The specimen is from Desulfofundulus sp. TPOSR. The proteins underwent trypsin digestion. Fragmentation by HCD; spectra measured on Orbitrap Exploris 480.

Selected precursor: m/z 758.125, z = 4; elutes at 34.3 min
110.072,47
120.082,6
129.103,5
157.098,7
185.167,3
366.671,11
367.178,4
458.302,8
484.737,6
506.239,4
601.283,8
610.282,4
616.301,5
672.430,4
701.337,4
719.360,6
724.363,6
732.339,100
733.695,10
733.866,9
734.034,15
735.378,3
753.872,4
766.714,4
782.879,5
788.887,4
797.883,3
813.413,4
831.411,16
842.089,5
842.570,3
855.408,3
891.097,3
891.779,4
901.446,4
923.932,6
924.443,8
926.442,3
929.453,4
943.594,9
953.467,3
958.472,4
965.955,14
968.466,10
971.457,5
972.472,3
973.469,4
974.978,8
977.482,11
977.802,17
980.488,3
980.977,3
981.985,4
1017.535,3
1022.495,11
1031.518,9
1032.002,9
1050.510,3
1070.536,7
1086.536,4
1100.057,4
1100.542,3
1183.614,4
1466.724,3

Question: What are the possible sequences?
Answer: VGSDFSHLQVLHDEPWTLHVPEEMAR (confidence 0.99)

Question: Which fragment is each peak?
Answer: 506.24 is y4 | 732.34 is y6 | 366.67 is y6²⁺ | 831.41 is y7 | 968.47 is y8 | 484.74 is y8²⁺ | 797.88 is y13²⁺ | 855.41 is y14²⁺ | 923.93 is y15²⁺ | 616.30 is y15³⁺ | 980.49 is y16²⁺ | 891.10 is y22³⁺ | 929.45 is y23³⁺ | 958.47 is y24³⁺ | 977.48 is y25³⁺ | 157.10 is b2 | 971.46 is b9 | 1070.54 is b10 | 1183.61 is b11 | 782.88 is b14²⁺ | 924.44 is b16²⁺ | 974.98 is b17²⁺ | 1031.52 is b18²⁺ | 1100.06 is b19²⁺ | 733.70 is b19³⁺ | 766.71 is b20³⁺ | 842.09 is b22³⁺ | 724.36 is y12-H2O²⁺ | 788.89 is y13-H2O²⁺ | 953.47 is b9-H2O | 965.96 is b17-H2O²⁺ | 1022.50 is b18-H2O²⁺ | 129.10 is a2 | 753.87 is precursor-NH3⁴⁺ | 110.07 is H immonium | 120.08 is F immonium | 734.03 is b19³⁺+i

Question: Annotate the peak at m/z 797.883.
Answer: mz=797.883; ion=y13²⁺; description=the last 13 residues (EPWTLHVPEEMAR), charge 2+

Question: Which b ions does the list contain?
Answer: b2, b9, b10, b11, b14, b16, b17, b18, b19, b20 and b22.

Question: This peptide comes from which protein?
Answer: Galactose-1-phosphate uridylyltransferase (SAMN02745219_00899, A0A1M6DGM1, Desulfofundulus thermosubterraneus), residues 310 to 335.